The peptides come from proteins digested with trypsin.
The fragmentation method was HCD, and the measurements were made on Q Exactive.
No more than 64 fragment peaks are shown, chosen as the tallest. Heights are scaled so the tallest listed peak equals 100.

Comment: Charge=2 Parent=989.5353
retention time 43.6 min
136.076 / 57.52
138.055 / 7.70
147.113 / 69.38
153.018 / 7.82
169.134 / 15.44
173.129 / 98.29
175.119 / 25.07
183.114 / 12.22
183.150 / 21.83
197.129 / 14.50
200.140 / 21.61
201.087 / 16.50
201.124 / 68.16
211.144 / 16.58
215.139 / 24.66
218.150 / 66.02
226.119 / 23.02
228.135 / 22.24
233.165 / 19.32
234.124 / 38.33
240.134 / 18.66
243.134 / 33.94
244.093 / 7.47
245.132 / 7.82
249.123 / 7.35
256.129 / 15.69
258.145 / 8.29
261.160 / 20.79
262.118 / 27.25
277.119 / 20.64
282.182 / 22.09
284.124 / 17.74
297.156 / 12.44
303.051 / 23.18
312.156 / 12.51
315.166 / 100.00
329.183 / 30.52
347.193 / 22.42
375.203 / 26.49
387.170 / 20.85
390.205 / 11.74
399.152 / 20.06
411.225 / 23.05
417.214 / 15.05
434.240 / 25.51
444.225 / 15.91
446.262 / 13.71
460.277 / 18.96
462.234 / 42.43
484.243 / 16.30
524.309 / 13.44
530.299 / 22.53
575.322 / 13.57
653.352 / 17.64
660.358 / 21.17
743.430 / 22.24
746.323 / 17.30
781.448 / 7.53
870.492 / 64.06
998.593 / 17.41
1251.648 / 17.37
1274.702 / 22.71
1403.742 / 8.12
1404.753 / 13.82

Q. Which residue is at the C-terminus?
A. Lysine, written K.

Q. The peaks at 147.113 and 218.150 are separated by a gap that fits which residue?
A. Delta = 71.037; match: alanine (A) (residue mass 71.037).

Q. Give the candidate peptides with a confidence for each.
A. SLNFLEFEKPIAELEAK, probability 99%

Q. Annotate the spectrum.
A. b3+ = 315.166, a2+ = 173.129, y1+ = 147.113, b2+ = 201.124, y2+ = 218.150, y8+ = 870.492, b4+ = 462.234, NF-CO internal = 234.124, LE internal = 243.134, y3-H2O+ = 329.183, NF internal = 262.118, LNF internal = 375.203, a4+ = 434.240, LE-CO internal = 215.139, PIAE internal = 411.225, y11+ = 1274.702, y3+ = 347.193, LN internal = 228.135, PIA internal = 282.182, PI-CO internal = 183.150, y2-H2O+ = 200.140, y6+ = 660.358, FL internal = 261.160, EF internal = 277.119, FL-CO internal = 233.165, y4+ = 460.277, EK-H2O internal = 240.134, PIAELE internal = 653.352, y9+ = 998.593, PI internal = 211.144, AE internal = 201.087, b4-H2O+ = 444.225, y12+ isotope = 1404.753, b5+ = 575.322, PIAEL internal = 524.309, b3-H2O+ = 297.156, b2-H2O+ = 183.114, FLE internal = 390.205, EK internal = 258.145, y12+ = 1403.742, EF-CO internal = 249.123

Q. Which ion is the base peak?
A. That's b3+ at m/z 315.166, in other words the first 3 residues (SLN), charge 1+.